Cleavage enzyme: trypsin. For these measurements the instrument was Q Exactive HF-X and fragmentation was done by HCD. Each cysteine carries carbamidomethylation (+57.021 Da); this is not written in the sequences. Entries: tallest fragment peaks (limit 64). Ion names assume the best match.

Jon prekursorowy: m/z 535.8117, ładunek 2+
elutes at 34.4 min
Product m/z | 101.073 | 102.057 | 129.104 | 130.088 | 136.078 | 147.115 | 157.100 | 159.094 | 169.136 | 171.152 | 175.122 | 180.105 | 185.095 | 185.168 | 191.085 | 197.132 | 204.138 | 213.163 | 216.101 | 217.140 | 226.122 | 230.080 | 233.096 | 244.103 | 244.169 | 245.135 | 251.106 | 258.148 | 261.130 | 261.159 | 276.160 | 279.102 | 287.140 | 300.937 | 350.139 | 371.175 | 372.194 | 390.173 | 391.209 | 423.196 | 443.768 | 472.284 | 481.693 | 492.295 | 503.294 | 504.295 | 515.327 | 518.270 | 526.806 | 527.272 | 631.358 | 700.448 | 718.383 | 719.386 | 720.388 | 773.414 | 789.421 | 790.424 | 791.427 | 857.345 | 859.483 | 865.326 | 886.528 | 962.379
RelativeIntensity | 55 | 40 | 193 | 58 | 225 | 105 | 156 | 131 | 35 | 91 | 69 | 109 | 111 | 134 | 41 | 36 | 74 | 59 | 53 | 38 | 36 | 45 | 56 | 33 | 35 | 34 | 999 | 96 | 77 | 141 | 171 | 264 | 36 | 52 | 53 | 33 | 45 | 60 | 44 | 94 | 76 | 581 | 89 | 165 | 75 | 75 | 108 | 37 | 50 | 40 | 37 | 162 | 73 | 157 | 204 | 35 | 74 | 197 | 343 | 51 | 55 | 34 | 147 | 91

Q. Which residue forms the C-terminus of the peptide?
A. Lysine (K)

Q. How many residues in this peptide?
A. A total of 10 residues.

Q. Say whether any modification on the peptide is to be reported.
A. No, there is none to report.

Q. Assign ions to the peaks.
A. 147.115 -> y_1 +K; 204.138 -> y_2 +G; 515.327 -> y_5 +PTL; 700.448 -> y_7 +GK; 886.528 -> y_8 +W; 443.768 -> y_8^2+; 492.295 -> y_9^2+ +P; 185.095 -> b_2 +SP; 371.175 -> b_3 +W; 129.104 -> y_1-H2O; 130.088 -> y_1-NH3; 157.100 -> a_2; 526.806 -> parent-H2O^2+; 159.094 -> immonium W

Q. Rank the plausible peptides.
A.
1. SPWGKPTLGK (confident)

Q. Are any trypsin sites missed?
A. No.